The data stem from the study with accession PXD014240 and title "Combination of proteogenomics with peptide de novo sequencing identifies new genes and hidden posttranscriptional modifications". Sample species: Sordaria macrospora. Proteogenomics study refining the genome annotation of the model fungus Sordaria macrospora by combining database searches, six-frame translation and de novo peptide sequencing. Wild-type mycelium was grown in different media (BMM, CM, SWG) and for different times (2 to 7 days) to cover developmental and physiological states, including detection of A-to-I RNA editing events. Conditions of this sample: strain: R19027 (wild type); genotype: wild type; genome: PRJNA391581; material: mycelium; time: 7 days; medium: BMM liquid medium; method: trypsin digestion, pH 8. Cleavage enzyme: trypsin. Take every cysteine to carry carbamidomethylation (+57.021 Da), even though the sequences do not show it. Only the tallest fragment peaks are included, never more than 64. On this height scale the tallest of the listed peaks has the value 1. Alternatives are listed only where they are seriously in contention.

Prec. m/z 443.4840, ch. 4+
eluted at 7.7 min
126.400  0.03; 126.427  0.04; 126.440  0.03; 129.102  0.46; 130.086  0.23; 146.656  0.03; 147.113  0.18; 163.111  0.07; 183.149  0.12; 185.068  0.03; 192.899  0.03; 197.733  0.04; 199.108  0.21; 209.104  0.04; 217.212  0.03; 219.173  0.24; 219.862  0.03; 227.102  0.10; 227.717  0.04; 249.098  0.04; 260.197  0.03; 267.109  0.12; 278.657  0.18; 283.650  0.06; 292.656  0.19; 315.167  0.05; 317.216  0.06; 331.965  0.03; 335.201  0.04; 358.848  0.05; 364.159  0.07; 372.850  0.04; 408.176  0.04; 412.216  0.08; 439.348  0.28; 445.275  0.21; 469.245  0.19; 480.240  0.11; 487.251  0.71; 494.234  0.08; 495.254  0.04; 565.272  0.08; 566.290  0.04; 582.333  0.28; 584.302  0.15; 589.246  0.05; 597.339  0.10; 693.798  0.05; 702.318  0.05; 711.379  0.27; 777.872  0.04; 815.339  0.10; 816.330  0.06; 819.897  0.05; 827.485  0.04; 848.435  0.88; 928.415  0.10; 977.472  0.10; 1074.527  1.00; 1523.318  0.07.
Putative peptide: ADKTAPLPEHEHGAGIK, confident, 99%
PTMs: none
Chemical formula: C77H123N23O25
Matched intensity: 71%
Protein's organism: Sordaria macrospora
Residues whose order the peaks leave open: A1-K3, T4-A5, G13-A14
Peak identities:
  147.113 y1+ +K
  260.197 y2+ +I
  317.216 y3+ +G
  445.275 y5+ +GA
  582.333 y6+ +H
  711.379 y7+ +E
  848.435 y8+ +H
  977.472 y9+ +E
  1074.527 y10+ +P
  358.848 y10+++
  315.167 b3+ +ADK
  487.251 b5+ +TA
  584.302 b6+ +P
  292.656 b6++
  129.102 y1-H2O+
  130.086 y1-NH3+
  480.240 y9-H2O++
  469.245 b5-H2O+
  566.290 b6-H2O+
  283.650 b6-H2O++
  199.108 internal PE-CO
  227.102 internal PE
  249.098 internal EH-H2O
  267.109 internal EH
  364.159 internal PEH